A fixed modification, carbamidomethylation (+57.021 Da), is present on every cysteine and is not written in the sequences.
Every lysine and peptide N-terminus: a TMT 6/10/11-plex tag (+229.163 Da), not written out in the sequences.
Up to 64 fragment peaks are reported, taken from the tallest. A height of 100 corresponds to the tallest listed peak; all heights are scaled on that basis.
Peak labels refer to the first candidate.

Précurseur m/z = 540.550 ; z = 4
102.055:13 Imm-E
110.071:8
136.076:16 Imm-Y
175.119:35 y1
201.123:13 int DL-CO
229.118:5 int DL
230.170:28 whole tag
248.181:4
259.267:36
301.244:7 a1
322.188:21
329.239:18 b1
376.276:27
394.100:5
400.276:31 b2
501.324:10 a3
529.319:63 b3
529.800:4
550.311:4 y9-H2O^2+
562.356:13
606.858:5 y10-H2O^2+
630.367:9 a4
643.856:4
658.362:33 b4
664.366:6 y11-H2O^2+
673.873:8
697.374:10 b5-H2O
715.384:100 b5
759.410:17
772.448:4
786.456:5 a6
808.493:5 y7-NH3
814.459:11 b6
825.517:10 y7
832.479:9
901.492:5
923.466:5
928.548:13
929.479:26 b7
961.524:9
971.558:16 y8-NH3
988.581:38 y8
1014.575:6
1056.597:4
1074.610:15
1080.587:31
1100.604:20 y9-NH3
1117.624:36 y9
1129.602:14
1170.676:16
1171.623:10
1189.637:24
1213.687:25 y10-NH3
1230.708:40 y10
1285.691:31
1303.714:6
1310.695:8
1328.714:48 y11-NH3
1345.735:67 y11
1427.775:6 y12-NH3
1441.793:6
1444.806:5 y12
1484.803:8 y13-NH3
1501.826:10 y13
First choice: VAEEGVDLEYGARPLRR [almost certain, 99%]
Elemental formula: C91[13C]4H156N27[15N]O29
Calculated monoisotopic mass: 2158.1698 Da
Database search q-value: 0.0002
Protein: Negative regulator of genetic competence ClpC/MecB (clpC, P37571)
Residues: 751-767
Organism: Bacillus subtilis
Observed mass: 2158.171 Da
Order not fixed by the main ion series: G11-R16

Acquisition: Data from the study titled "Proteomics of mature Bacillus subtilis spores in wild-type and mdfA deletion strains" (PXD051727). Sample origin: Bacillus subtilis PY79. Digestion protease: trypsin. Instrument | Orbitrap Fusion.